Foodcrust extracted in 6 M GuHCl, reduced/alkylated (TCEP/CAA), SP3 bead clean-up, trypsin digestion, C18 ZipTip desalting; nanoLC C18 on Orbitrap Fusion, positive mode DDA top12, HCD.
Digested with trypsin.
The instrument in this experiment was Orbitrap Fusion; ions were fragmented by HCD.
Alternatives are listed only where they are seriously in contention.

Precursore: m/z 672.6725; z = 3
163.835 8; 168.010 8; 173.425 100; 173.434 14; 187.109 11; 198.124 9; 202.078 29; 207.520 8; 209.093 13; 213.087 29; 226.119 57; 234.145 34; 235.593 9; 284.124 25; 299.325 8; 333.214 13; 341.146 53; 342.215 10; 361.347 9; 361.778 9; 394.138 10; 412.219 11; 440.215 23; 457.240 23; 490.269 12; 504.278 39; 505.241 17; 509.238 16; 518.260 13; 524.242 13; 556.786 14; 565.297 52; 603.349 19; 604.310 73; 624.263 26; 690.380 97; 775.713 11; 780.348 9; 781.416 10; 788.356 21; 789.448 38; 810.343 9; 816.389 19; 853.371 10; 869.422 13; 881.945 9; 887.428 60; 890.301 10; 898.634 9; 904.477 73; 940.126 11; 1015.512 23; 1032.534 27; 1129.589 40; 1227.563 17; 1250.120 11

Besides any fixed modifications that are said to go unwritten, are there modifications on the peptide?
None to report.

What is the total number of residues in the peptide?
Number of residues: 19.

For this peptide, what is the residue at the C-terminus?
K (lysine).

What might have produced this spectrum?
NKFDVPDAPQDVSVGNVSK
Confidence: 0.99

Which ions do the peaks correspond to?
187.109	int VS
213.087	int PD
226.119	b2-NH3
234.145	y2
284.124	int PDA
333.214	y3
341.146	int PQD
440.215	int PQDV
490.269	int KFDV
504.278	y5
505.241	b4
509.238	int PDAPQ
556.786	y11-NH3 2+
565.297	y11 2+
603.349	y6
604.310	b5
624.263	int PDAPQD
690.380	y7
789.448	y8
816.389	b7
869.422	b8-H2O
887.428	b8
904.477	y9
1015.512	y10-NH3
1032.534	y10
1129.589	y11
1227.563	b11

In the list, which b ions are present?
b4, b5, b7, b8 and b11.

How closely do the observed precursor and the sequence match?
Referenced to the computed m/z of 672.6726, the error is -0.2 ppm.